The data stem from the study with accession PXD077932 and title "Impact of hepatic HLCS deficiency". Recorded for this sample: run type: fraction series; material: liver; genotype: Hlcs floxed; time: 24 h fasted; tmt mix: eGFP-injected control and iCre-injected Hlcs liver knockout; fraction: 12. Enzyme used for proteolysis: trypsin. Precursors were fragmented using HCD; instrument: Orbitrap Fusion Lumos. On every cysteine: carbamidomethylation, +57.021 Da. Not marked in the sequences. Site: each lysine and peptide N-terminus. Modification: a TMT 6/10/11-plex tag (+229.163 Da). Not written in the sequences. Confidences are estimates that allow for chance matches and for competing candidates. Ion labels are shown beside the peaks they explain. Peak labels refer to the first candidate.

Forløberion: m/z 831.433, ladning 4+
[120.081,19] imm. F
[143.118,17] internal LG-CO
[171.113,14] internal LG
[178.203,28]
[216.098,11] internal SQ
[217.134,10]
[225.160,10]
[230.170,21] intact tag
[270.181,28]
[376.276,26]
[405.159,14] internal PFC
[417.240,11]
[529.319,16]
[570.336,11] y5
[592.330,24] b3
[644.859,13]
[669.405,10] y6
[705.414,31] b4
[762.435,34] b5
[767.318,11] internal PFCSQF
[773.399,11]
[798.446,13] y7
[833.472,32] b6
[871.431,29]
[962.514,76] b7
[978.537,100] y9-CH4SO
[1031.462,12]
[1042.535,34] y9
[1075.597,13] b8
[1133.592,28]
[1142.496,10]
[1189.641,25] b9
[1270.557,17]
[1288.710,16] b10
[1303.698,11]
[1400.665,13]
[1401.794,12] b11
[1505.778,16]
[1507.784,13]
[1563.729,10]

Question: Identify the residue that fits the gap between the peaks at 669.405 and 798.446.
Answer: Between the peaks lies a gap of 129.041, matching glutamate (E), for which the residue mass is 129.043.

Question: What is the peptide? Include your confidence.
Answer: YQALGAELNVLPFCSQFIPM(ox)EVINAPR
Confidence: near certain